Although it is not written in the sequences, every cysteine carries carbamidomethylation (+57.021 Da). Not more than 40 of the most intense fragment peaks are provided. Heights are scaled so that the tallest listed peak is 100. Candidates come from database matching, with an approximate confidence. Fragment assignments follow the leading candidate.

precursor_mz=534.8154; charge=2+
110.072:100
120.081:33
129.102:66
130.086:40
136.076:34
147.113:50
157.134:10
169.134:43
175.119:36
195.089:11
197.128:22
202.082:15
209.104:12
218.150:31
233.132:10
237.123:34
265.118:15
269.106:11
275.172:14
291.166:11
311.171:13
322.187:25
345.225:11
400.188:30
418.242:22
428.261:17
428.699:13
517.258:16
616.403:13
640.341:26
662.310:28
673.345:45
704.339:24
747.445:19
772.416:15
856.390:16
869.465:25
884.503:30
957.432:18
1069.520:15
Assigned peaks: 110.072 = Imm-H, 129.102 = y1-18, 147.113 = y1, 130.086 = y1-17, 218.150 = y2, 884.503 = y8, 322.187 = b3, 747.445 = y7, 616.403 = y6, 157.134 = a2
Suggested sequence: LAHMLSVVAK (secure, 99%)
Modifications: none
Formula: C48H85N13O12S
Precursor error: +0.1 ppm
Share of listed intensity explained: 38%
Bonds covered: 5 of 9
Precursor neutral mass: 1067.616 Da
Stretches of unproven order: L1-A2, L5-V8

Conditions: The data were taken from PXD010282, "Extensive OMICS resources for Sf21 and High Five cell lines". Organisms in this study: Spodoptera frugiperda and Trichoplusia ni. Experimental condition: strain: Sf21; material: cells; extract: tryptic peptides, high pH reversed-phase prefractionated; method: MaxQuant Andromeda peak list, HCD FTMS. Protease used: trypsin. Where isotope peaks gave a fragment's charge, it was converted to its singly charged m/z.